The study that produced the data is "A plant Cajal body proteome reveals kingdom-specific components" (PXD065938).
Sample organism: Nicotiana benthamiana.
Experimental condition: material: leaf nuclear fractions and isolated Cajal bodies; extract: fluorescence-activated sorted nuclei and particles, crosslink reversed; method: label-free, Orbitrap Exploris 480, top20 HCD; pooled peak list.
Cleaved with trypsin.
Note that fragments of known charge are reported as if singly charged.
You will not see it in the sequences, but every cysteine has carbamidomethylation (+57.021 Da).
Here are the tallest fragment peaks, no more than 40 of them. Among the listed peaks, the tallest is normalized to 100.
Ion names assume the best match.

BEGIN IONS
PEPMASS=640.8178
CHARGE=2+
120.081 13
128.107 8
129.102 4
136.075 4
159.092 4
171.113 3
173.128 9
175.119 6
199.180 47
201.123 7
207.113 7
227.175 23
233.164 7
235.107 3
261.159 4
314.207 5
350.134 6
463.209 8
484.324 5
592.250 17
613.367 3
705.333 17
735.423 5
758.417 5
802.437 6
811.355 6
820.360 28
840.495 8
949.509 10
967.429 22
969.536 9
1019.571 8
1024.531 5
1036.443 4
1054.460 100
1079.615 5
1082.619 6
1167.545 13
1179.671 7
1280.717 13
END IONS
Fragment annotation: 175.119 = y1 +R, 463.209 = y4 +CAG, 592.250 = y5 +E, 705.333 = y6 +I, 820.360 = y7 +D, 967.429 = y8 +F, 1054.460 = y9 +S, 1167.545 = y10 +L, 227.175 = b2 +IL, 314.207 = b3 +S, 1036.443 = y9-H2O, 199.180 = a2, 173.128 = internal LS-CO, 201.123 = internal LS, 207.113 = internal SF-CO, 235.107 = internal SF, 350.134 = internal SFD, 120.081 = imm. F
Sequence: ILSFDIECAGR
Probability correct: 0.99
Also possible: n/a
Mods: only the fixed ones
Chemical formula: C55H89N15O18S
Calculated mass: 1279.6231 Da
Precursor error: -1.6 ppm
Bond coverage: 8 of 10
Precursor neutral mass: 1279.621 Da
Residues the ladder does not order: C8-G10